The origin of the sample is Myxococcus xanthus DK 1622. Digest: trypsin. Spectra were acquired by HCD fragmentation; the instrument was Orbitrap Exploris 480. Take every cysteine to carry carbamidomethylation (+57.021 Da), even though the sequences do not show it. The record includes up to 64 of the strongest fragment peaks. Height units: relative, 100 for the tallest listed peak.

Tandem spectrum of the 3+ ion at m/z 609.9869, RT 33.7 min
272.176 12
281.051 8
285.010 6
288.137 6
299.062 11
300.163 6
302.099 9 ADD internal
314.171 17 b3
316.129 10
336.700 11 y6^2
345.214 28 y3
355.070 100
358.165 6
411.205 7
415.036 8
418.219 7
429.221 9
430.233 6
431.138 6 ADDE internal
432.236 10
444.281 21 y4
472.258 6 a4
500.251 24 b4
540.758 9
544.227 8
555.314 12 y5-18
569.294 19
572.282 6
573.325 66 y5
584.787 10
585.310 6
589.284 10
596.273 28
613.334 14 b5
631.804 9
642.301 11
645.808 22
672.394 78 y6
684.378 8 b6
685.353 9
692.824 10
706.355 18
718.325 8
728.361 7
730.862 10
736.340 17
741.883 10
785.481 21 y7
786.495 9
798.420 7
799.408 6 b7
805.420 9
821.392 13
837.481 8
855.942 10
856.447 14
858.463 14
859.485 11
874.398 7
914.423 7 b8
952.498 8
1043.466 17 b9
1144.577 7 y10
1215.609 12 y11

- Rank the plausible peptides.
  ALEWIADDELVEVTPK (prob. 99%)
Another precursor seems to contribute: NKDFTDRDAQVLGLSTDSEFVHHAWR, 5+, precursor 609.70. Ions: 432.236 y3, 569.294 y4, 706.355 y5, 805.420 y6